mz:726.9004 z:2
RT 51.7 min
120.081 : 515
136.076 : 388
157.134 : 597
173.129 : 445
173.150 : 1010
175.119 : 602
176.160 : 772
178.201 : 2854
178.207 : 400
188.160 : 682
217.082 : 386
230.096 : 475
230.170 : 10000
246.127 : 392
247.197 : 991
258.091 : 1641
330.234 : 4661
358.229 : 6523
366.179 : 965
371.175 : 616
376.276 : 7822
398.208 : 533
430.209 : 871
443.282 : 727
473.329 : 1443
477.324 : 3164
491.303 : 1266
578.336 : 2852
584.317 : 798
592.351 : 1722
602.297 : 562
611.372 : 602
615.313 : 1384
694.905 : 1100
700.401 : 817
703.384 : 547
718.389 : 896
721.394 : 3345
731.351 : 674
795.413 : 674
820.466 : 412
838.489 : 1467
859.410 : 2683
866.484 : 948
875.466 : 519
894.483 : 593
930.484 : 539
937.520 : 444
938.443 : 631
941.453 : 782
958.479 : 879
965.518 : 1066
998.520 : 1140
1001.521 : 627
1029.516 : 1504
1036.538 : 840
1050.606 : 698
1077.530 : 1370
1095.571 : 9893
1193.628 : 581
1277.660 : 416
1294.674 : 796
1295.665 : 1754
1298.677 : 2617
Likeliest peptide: (tmt)-QPC(cam)IFSDK(tmt)
Posterior probability: 99%
Other candidates: n/a
Mods: a TMT 6/10/11-plex tag on the N-terminus, carbamidomethylation on C3 and a TMT 6/10/11-plex tag on K8
Elemental formula: C59[13C]8H107N13[15N]2O18S
Matched intensity: 53%
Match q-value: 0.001
Annotation:
120.081 : 515 Imm-F
136.076 : 388 ?
157.134 : 597 ?
173.129 : 445 ?
173.150 : 1010 ?
175.119 : 602 ?
176.160 : 772 ?
178.201 : 2854 ?
178.207 : 400 ?
188.160 : 682 ?
217.082 : 386 ?
230.096 : 475 internal PC(cam)-CO
230.170 : 10000 cleaved tag
246.127 : 392 ?
247.197 : 991 ?
258.091 : 1641 internal PC(cam)
330.234 : 4661 a1+
358.229 : 6523 b1+
366.179 : 965 ?
371.175 : 616 internal PC(cam)I
376.276 : 7822 y1+
398.208 : 533 ?
430.209 : 871 ?
443.282 : 727 ?
473.329 : 1443 ?
477.324 : 3164 ?
491.303 : 1266 y2+
578.336 : 2852 y3+
584.317 : 798 ?
592.351 : 1722 ?
602.297 : 562 ?
611.372 : 602 ?
615.313 : 1384 b3+
694.905 : 1100 ?
700.401 : 817 ?
703.384 : 547 ?
718.389 : 896 parent-NH3++
721.394 : 3345 ?
731.351 : 674 ?
795.413 : 674 ?
820.466 : 412 ?
838.489 : 1467 y5+
859.410 : 2683 ?
866.484 : 948 ?
875.466 : 519 b5+
894.483 : 593 ?
930.484 : 539 ?
937.520 : 444 ?
938.443 : 631 ?
941.453 : 782 ?
958.479 : 879 ?
965.518 : 1066 ?
998.520 : 1140 y6+
1001.521 : 627 ?
1029.516 : 1504 ?
1036.538 : 840 ?
1050.606 : 698 ?
1077.530 : 1370 b7+
1095.571 : 9893 y7+
1193.628 : 581 ?
1277.660 : 416 ?
1294.674 : 796 ?
1295.665 : 1754 ?
1298.677 : 2617 ?

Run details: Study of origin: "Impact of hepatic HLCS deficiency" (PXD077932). Taxon: Mus musculus. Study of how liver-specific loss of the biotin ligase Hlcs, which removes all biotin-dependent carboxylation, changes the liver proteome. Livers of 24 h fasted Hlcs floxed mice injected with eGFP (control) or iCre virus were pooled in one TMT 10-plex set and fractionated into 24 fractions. The sample: run type: fraction series; material: liver; genotype: Hlcs floxed; time: 24 h fasted; tmt mix: eGFP-injected control and iCre-injected Hlcs liver knockout; fraction: 6. Peptides were generated by digestion with trypsin. Spectra from Orbitrap Fusion Lumos, fragmentation method HCD.